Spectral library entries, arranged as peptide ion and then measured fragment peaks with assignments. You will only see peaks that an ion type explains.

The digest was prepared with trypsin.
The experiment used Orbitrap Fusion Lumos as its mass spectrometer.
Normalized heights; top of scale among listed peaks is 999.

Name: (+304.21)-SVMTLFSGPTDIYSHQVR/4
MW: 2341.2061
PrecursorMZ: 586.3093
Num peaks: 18
110.071 218 Imm-H
120.081 318 Imm-F
305.214 274 whole tag
314.133 182 PTD internal
371.157 173 GPTD internal
392.246 299 b1
491.316 674 b2
539.305 266 y4
608.308 368 y10++
622.355 610 b3
626.337 429 y5
636.820 271 y11++
705.391 556 b4-H2O
723.404 635 b4
789.396 999 y6
902.487 356 y7
1017.510 248 y8
1118.556 232 y9
Confidence: 0.99

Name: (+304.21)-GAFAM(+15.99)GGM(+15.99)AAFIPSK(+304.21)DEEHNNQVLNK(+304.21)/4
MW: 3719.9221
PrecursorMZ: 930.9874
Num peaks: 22
120.080 105 Imm-F
333.121 99 AM(+15.99)GG internal
451.319 263 y1
552.342 130 a3
565.362 346 y2
580.341 173 b3
651.380 350 b4
678.447 522 y3
754.069 150 y14+++
777.508 249 y4
798.410 241 b5
848.455 65 b7-CH4SO
912.452 176 b7
939.460 96 b21+++
1073.564 94 y13-NH3++
1082.076 65 y13++
1122.096 308 y14-NH3++
1130.614 999 y14++
1133.647 108 y7
1187.145 137 y15++
1260.678 117 y16++
1397.717 73 b12-CH4SO
Confidence: 0.99